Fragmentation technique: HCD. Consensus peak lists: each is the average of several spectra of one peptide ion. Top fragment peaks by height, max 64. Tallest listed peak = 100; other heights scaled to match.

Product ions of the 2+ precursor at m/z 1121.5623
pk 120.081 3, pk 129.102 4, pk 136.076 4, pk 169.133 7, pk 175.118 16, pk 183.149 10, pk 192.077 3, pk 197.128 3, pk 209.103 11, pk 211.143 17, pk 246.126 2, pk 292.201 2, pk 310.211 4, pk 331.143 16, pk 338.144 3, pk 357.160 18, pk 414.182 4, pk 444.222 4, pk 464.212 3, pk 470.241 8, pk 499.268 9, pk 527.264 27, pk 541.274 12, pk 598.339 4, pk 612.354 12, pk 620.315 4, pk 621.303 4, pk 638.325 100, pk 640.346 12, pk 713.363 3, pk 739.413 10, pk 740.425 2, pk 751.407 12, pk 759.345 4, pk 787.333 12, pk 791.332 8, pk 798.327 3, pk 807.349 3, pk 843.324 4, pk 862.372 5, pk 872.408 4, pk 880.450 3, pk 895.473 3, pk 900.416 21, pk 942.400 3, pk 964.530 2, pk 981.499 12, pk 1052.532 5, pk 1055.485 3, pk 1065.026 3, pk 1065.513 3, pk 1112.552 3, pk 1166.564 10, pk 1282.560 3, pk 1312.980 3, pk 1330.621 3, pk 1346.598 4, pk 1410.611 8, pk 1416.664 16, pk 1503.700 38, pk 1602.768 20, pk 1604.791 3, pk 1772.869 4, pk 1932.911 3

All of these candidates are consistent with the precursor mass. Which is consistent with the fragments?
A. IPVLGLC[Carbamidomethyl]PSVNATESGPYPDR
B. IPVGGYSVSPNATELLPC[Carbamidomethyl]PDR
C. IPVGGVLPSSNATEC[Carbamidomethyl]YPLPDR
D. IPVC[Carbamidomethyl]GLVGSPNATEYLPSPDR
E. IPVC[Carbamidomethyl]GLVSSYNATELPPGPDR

E, that is, IPVC[Carbamidomethyl]GLVSSYNATELPPGPDR.

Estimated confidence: 99%
Interpreted peaks:
638.325	y6+
1503.700	y14+
527.264	b5+
1602.768	y15+
357.160	internal-PVC[Carbamidomethyl]
211.143	b2+
331.143	internal-C[Carbamidomethyl]GL
1416.664	y13+
175.118	y1+
981.499	y9+
751.407	y7+
541.274	y5+
640.346	b6+
612.354	a6+
1166.564	y11+
183.149	a2+
739.413	b7+
499.268	a5+
470.241	b4+
169.133	internal-PV-CO
1052.532	y10+
414.182	internal-PVC[Carbamidomethyl]G
310.211	b3+
444.222	y4+
620.315	y6-H2O+
621.303	y6-NH3+
136.076	imm(Y)
1772.869	y17+
197.128	internal-PV
880.450	y8+
1932.911	y18+
464.212	internal-PPGPD
1065.026	y20++
895.473	b9-H2O+
1065.513	y20++ isotope
1112.552	prec-H2O++
1604.791	b15+
292.201	b3-H2O+
740.425	b7+ isotope